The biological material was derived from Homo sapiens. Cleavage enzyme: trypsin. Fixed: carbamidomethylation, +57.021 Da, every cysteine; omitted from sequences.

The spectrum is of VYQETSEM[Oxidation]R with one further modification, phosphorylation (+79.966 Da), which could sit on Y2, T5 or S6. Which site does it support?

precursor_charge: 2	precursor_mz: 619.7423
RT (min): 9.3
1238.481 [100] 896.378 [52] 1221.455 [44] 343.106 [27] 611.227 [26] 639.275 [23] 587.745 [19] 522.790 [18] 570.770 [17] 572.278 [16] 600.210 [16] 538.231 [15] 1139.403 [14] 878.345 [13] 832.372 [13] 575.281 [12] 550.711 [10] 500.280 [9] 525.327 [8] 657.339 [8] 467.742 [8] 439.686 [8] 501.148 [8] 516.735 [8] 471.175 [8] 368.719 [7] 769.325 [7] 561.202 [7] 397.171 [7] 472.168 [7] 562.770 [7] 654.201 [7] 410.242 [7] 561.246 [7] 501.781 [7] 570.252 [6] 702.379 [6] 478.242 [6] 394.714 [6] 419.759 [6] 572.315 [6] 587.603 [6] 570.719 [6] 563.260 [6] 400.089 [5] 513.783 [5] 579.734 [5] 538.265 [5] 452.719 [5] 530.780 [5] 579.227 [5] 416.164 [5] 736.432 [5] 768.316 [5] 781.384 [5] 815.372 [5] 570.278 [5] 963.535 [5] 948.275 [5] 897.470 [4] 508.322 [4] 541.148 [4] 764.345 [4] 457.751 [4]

The site is Y2, and the peptide is written VY[Phospho]QETSEM[Oxidation]R. Y2 fits b2 at 343.106, y5 at 639.275 and y7 at 896.378; the alternative, T5, fails to. Y2, not S6, is consistent with b2 at 343.106, y5 at 639.275 and y7 at 896.378.

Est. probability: 99%
Fragment annotation: b2 (343.106) | y7-H2O^2 (439.686) | y4 (538.231) | y8-H2O^2 (561.202) | y5-CH4SO (575.281) | precursor-CH4SO^2 (587.745) | b4 (600.210) | precursor-NH3^2 (611.227) | y5 (639.275) | y6 (768.316) | y7 (896.378) | y8 (1139.403) | precursor (1238.481)